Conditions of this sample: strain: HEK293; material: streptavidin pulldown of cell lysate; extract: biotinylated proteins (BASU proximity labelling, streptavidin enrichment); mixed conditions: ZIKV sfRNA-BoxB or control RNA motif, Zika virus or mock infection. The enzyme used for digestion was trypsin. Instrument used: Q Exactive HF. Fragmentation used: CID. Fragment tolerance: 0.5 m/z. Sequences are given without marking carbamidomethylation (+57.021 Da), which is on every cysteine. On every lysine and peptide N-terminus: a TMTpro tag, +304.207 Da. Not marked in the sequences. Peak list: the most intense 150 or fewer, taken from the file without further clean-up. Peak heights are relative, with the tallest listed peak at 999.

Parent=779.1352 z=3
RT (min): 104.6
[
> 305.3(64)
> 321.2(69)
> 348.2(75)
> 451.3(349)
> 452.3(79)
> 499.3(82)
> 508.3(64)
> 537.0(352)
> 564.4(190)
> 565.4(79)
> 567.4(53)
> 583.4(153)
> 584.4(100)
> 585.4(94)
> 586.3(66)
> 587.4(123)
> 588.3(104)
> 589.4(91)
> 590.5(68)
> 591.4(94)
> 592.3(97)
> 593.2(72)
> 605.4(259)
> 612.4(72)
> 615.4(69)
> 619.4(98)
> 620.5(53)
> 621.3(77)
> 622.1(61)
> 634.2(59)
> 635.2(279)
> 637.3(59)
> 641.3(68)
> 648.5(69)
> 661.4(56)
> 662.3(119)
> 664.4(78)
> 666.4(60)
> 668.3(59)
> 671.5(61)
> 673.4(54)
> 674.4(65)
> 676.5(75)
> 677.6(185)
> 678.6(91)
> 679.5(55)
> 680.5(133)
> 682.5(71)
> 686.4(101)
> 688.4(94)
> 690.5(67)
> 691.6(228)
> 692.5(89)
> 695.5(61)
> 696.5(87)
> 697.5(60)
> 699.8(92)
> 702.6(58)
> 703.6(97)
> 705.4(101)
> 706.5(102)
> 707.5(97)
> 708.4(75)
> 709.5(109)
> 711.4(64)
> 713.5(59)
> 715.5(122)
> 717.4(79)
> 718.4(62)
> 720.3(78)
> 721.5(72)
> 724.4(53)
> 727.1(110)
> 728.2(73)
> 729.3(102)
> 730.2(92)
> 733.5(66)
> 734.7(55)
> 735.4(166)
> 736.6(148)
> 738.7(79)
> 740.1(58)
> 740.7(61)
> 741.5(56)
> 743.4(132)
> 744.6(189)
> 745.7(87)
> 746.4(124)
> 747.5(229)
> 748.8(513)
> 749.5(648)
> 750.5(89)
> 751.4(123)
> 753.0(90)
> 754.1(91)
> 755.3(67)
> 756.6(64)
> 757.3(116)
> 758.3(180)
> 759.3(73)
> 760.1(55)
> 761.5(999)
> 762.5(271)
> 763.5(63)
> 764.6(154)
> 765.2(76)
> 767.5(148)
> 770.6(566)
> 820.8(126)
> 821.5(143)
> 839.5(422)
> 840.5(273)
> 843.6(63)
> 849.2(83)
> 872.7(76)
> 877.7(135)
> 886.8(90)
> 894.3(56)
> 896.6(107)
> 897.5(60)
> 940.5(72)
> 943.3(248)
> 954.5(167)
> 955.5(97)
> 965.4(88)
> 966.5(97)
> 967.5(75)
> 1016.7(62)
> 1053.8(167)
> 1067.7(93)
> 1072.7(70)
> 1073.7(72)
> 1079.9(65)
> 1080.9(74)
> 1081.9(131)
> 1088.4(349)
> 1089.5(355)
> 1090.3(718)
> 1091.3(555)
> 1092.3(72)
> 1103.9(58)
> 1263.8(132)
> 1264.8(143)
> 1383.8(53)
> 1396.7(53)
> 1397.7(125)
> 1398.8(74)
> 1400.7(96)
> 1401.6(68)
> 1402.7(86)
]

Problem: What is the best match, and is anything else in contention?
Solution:
1) STFKPVIDGSMLK: firm

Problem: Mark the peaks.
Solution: 748.8: b8++, 839.5: y5, 537.0: b4++, 451.3: y1, 635.2: b6++, 840.5: y5 isotope, 943.3: b12++, 691.6: b7++, 564.4: y2, 954.5: y6, 1263.8: y9, 955.5: y6 isotope, 1067.7: y7, 886.8: b11++, 565.4: y2 isotope, 452.3: y1 isotope, 612.4: a3, 1072.7: b4, 695.5: y3